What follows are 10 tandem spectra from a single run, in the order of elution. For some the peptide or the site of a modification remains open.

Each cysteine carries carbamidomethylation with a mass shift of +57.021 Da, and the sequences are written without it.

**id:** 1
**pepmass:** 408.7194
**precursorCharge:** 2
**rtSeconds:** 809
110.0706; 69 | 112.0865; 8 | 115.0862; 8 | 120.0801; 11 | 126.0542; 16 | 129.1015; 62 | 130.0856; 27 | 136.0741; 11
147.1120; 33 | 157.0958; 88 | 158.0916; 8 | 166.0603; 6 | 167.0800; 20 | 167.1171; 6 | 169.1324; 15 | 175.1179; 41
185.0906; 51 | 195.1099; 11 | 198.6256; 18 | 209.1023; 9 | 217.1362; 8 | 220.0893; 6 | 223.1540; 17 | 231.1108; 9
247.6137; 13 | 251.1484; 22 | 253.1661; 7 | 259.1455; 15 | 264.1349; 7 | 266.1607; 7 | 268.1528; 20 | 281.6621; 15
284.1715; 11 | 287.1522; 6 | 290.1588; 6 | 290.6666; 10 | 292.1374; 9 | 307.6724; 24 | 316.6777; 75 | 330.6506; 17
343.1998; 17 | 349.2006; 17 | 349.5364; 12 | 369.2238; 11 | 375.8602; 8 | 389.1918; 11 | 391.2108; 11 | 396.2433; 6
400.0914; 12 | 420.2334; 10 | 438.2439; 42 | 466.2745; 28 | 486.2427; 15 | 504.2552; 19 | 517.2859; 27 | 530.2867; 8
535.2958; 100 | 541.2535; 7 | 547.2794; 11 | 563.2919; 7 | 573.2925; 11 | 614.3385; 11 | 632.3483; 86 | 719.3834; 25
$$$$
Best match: PSPPPGHK (confident, 99%)
Precursor error: -5.8 ppm
Bond coverage: 6 of 7
Protein's organism: Homo sapiens
Specificity: one end was not made by the enzyme
Explained peaks:
y5	535.2958
a2	157.0958
y6	632.3483
y6++	316.6777
imm(H)	110.0706
y1-H2O	129.1015
b2	185.0906
y4	438.2439
y1	147.1120
y1-NH3	130.0856
y7	719.3834
b2-H2O	167.0800
y5++	268.1528
internal-PPPGH	486.2427
internal-PP	195.1099
internal-PPGH	389.1918
y2	284.1715
y4-H2O	420.2334
internal-PGH	292.1374
b3-H2O	264.1349
y2-H2O	266.1607
internal-PP-CO	167.1171

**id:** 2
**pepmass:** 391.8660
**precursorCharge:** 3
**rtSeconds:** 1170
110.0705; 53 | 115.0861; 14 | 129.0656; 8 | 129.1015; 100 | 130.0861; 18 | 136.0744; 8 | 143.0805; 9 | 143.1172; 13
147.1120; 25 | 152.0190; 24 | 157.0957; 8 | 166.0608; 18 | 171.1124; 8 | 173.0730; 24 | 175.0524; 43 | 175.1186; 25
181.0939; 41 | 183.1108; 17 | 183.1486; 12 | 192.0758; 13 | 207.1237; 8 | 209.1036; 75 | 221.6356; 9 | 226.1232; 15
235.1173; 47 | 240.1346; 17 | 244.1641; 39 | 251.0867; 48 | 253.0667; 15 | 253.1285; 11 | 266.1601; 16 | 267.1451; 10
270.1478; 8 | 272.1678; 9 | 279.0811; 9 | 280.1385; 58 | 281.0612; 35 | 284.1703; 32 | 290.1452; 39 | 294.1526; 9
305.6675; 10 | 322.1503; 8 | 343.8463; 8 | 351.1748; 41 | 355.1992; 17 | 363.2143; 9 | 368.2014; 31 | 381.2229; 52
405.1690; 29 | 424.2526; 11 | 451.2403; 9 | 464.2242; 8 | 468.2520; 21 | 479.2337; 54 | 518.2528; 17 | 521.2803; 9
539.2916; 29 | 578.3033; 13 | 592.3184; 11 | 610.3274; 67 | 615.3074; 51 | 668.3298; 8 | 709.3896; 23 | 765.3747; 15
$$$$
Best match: ST[Dehydrated]PYKPIDDR (unlikely, 20%); alternatively S[Dehydrated]TPYKPIDDR (unlikely, 15%)
Explained peaks under the best match:
y5	615.3074
y2	290.1452
y3	405.1690
y1	175.1186
a3	240.1346
y4	518.2528
a2	143.0805
imm(Y)	136.0744

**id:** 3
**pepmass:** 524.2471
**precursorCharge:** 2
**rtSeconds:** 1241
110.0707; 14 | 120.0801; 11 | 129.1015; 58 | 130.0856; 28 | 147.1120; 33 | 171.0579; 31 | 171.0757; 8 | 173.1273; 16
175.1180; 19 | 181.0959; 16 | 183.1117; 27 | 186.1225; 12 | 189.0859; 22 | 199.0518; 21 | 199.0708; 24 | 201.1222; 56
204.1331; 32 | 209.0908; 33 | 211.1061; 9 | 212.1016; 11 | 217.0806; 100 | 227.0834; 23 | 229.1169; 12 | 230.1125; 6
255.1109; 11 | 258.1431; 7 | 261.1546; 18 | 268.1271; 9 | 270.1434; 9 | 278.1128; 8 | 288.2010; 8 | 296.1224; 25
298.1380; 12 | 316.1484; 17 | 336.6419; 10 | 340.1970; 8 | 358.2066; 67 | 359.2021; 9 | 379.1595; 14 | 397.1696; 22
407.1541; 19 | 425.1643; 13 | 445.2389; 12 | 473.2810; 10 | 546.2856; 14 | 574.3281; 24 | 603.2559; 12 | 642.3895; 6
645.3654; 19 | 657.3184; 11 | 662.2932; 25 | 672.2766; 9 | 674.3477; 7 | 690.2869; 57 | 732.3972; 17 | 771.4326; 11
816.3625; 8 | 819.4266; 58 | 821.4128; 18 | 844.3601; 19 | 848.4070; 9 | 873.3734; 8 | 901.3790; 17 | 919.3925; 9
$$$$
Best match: unidentified

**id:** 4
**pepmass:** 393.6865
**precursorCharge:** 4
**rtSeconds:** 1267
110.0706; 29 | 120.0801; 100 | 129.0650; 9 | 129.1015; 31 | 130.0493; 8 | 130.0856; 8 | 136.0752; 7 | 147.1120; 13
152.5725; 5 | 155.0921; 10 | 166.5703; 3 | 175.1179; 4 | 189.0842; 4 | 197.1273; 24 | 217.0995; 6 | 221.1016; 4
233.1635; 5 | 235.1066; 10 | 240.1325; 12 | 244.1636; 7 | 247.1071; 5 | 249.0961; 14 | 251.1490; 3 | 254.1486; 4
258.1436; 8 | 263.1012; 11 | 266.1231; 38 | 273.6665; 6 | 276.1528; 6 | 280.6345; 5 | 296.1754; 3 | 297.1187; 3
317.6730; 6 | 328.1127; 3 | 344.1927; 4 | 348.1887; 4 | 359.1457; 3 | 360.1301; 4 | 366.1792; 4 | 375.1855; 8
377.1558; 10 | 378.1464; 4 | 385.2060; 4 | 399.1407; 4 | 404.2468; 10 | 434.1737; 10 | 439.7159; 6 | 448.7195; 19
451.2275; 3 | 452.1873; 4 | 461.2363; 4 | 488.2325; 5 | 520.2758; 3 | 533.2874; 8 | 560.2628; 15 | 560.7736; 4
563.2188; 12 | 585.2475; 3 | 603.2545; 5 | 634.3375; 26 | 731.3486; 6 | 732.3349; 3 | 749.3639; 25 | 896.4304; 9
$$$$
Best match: HQE[Dehydrated]GEIFDTEKEK (possible, 60%); alternatively HQEGE[Dehydrated]IFDTEKEK (unlikely, 30%)
Protein's organism: Homo sapiens
Explained peaks under the best match:
imm(F)	120.0801
b2	266.1231
y1-H2O	129.1015
imm(H)	110.0706
y5	634.3375
y6	749.3639
y7++	448.7195
b2-NH3	249.0961
y1	147.1120
b5	563.2188
internal-FD	263.1012
y3	404.2468
b4	434.1737
internal-FD-CO	235.1066
b3	377.1558
y7	896.4304
y2-H2O	258.1436
y6++	375.1855
y4	533.2874
y1-NH3	130.0856
y5++	317.6730
y2	276.1528
y6-H2O	731.3486
y7-H2O++	439.7159
internal-TEKE	488.2325
b3-NH3	360.1301
y9-H2O++	560.7736
b3++	189.0842
y6-H2O++	366.1792
internal-QE[Dehydrated]G	297.1187
y6-NH3	732.3349
b3-H2O	359.1457

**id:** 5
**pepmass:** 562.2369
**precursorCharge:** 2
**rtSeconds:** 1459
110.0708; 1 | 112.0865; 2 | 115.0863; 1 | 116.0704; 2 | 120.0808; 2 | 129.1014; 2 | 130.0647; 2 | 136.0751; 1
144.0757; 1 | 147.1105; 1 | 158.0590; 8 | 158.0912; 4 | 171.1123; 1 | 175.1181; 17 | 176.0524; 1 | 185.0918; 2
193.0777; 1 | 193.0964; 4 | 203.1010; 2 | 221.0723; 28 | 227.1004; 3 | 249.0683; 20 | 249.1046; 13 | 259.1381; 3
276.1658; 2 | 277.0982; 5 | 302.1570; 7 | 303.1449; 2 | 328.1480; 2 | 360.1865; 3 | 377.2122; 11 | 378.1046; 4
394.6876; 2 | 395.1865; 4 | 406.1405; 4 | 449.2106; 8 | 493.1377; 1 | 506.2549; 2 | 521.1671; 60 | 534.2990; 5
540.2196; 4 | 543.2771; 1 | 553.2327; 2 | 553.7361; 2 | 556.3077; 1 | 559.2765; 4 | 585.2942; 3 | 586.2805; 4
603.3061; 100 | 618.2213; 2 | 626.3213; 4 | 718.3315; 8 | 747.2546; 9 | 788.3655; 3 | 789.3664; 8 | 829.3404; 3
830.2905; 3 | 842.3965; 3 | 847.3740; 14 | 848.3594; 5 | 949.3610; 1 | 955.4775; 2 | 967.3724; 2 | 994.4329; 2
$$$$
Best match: no peptide assigned

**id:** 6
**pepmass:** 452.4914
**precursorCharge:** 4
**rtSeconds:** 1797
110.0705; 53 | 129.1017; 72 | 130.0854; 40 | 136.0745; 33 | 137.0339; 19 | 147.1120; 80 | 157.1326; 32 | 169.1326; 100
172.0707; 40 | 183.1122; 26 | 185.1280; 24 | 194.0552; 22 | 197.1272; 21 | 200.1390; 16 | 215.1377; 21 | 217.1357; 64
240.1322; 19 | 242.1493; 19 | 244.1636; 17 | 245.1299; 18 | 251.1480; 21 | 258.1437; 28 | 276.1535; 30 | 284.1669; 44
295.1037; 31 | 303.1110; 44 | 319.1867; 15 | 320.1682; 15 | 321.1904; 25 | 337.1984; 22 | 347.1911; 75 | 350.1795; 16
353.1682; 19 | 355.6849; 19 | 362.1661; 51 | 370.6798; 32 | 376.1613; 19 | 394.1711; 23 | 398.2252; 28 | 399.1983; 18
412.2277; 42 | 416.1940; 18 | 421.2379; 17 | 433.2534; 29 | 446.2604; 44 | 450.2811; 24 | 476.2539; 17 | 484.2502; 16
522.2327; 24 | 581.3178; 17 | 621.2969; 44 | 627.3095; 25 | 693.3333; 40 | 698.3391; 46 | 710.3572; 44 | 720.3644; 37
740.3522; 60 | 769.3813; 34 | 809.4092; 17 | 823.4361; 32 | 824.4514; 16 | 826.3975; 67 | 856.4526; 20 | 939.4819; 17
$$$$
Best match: KAHLMEIQVNGGT[Dehydrated]VAEK (probable, 85%)
Precursor error: -5.1 ppm
Bond coverage: 11 of 16
Protein's organism: Homo sapiens
Explained peaks:
y1	147.1120
y3	347.1911
y1-H2O	129.1017
b4-NH3++	217.1357
y8-NH3	740.3522
imm(H)	110.0705
b6	710.3572
y4	446.2604
b7++	412.2277
y1-NH3	130.0854
internal-NG	172.0707
b6-NH3	693.3333
y8-NH3++	370.6798
b7	823.4361
y2	276.1535
b4-NH3	433.2534
y2-H2O	258.1437
b2-NH3	183.1122
b4	450.2811
b3	337.1984
internal-HL	251.1480
y9	856.4526
b6++	355.6849
internal-GT[Dehydrated]V	240.1322
internal-IQ	242.1493
internal-QVNG	399.1983
internal-LM	245.1299
b5	581.3178
b8++	476.2539
y10-NH3++	484.2502
b2	200.1390
b3-H2O	319.1867
b3-NH3	320.1682

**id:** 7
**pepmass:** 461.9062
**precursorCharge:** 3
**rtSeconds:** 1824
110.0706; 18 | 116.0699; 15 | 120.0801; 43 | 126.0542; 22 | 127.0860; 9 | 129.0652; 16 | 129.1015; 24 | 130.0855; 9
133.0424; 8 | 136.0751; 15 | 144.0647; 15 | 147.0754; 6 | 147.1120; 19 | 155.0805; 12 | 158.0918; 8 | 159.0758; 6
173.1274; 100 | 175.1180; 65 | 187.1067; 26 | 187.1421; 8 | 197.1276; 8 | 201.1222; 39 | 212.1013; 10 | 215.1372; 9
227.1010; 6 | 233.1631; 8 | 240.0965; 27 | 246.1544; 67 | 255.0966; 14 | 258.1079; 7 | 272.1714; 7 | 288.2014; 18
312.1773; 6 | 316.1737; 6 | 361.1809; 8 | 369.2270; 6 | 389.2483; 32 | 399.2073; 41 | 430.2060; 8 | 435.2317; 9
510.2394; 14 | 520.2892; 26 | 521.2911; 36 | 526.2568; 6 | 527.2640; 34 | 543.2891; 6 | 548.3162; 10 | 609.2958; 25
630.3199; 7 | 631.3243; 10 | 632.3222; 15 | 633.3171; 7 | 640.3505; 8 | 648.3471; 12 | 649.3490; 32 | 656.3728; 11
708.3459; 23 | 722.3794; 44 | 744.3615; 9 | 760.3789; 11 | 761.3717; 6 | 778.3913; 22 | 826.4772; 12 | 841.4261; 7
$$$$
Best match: AFT[Dehydrated]QLSNLQSHR (likely, 80%)
Explained peaks:
y1	175.1180
imm(F)	120.0801
y3	399.2073
y4	527.2640
imm(H)	110.0706
y4-NH3	510.2394
b7	744.3615
y1-NH3	158.0918
y5	640.3505
b4	430.2060
y7	841.4261
b6	630.3199
y2	312.1773
b5	543.2891
b5-NH3	526.2568

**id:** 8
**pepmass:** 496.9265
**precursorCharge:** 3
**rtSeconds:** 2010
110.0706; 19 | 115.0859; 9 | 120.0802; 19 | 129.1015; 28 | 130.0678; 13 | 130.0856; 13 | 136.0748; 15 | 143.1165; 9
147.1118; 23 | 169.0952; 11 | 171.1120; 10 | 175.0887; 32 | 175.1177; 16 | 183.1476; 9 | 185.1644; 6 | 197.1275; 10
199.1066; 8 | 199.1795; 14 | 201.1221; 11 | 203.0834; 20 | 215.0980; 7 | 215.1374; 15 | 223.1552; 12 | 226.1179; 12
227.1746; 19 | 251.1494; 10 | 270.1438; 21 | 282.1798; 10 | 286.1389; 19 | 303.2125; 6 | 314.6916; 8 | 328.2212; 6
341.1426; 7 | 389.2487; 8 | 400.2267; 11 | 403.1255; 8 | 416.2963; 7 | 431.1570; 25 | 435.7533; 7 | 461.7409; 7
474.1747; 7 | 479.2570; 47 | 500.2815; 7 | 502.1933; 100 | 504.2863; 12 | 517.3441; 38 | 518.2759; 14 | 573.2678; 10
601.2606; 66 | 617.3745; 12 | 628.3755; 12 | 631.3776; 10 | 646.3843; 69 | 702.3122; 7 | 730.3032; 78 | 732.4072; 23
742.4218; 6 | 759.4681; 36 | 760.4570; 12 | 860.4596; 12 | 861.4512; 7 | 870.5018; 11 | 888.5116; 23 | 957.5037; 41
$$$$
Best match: M[Oxidation]SVD[Dehydrated]AVEIETLRK (possible, 45%); alternatively M[Oxidation]S[Dehydrated]VDAVEIETLRK (possible, 45%)
Protein's organism: Homo sapiens
Explained peaks under the best match:
b5	502.1933
b7	730.3032
y5	646.3843
b6	601.2606
y4	517.3441
y6	759.4681
y1-H2O	129.1015
b4	431.1570
y7	888.5116
y1	147.1118
b3-CH4SO	270.1438
internal-TL	215.1374
y1-NH3	130.0856
y5-H2O	628.3755
y7-H2O	870.5018
internal-AV	171.1120
a6	573.2678
internal-TL-H2O	197.1275
internal-AV-CO	143.1165
y5-H2O++	314.6916
internal-ETLR	500.2815
a7	702.3122
y7-H2O++	435.7533
y3	416.2963
y2	303.2125

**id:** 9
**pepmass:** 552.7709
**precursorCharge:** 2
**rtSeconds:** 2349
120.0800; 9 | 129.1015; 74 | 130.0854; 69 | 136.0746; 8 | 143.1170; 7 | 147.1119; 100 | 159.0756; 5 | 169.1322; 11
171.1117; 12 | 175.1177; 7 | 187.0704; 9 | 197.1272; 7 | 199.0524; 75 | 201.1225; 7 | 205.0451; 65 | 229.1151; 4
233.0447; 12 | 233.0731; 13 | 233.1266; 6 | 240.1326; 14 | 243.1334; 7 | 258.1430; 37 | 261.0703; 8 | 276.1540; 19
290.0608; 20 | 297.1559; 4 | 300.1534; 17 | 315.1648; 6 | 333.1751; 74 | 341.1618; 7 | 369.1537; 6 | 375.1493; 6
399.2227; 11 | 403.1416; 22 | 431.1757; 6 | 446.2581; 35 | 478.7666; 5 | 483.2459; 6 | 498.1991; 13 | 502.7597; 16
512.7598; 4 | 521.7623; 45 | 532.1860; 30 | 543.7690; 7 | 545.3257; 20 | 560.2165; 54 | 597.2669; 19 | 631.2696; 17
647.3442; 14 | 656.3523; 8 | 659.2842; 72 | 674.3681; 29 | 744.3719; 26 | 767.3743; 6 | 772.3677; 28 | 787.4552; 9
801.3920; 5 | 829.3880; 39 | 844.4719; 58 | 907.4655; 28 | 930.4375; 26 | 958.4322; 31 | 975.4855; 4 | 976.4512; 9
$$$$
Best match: not identified

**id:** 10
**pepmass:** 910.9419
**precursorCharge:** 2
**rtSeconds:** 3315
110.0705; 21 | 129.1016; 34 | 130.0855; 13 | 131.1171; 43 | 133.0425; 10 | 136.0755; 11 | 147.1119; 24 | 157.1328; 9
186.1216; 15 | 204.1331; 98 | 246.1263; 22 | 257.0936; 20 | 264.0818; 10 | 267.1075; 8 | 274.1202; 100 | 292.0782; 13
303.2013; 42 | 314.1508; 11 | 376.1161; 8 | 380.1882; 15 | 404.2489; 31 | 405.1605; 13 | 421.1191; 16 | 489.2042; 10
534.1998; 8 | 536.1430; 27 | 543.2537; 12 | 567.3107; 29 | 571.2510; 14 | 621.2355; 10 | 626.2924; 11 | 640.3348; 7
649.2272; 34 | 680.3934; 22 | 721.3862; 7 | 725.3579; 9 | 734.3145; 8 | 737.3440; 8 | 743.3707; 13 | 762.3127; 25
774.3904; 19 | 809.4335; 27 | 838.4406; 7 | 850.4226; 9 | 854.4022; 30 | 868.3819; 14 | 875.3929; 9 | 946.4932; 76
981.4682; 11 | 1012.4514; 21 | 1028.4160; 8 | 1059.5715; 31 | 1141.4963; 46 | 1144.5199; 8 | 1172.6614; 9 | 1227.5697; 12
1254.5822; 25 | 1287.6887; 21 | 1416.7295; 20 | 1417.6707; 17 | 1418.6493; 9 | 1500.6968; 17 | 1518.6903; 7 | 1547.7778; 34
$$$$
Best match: ICMEDLIHEIYTVGK (confident, 99%)
Precursor error: -8.6 ppm
Bond coverage: 14 of 14
Protein's organism: Homo sapiens
Specificity: one end was not made by the enzyme
Explained peaks:
b2	274.1202
y2	204.1331
y8	946.4932
b9	1141.4963
y3	303.2013
b5	649.2272
y1-H2O	129.1016
y13	1547.7778
y4	404.2489
y9	1059.5715
y14++	854.4022
y5	567.3107
internal-CMED	536.1430
y7	809.4335
b6	762.3127
b10	1254.5822
y1	147.1119
a2	246.1263
y6	680.3934
b8	1012.4514
y11	1287.6887
imm(H)	110.0705
y12	1416.7295
y13++	774.3904
internal-CME	421.1191
y2-H2O	186.1216
internal-IHE	380.1882
b9++	571.2510
b3	405.1605
internal-CM	292.0782
y1-NH3	130.0855
internal-HEIY	543.2537
imm(Y)	136.0755
imm(C(cam))	133.0425
a5	621.2355
internal-CM-CO	264.0818
y10	1172.6614
b7	875.3929
internal-MED	376.1161
a6	734.3145
internal-HE	267.1075
b4	534.1998
b12	1518.6903

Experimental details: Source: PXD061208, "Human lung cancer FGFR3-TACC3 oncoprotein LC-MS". Origin (species): Homo sapiens. Sample conditions: strain: A549; material: cell lysate immunoprecipitate; extract: anti-FLAG immunoprecipitation. The peptides come from proteins digested with trypsin. Tandem mass spectra were obtained on Orbitrap Exploris 480 by means of HCD fragmentation.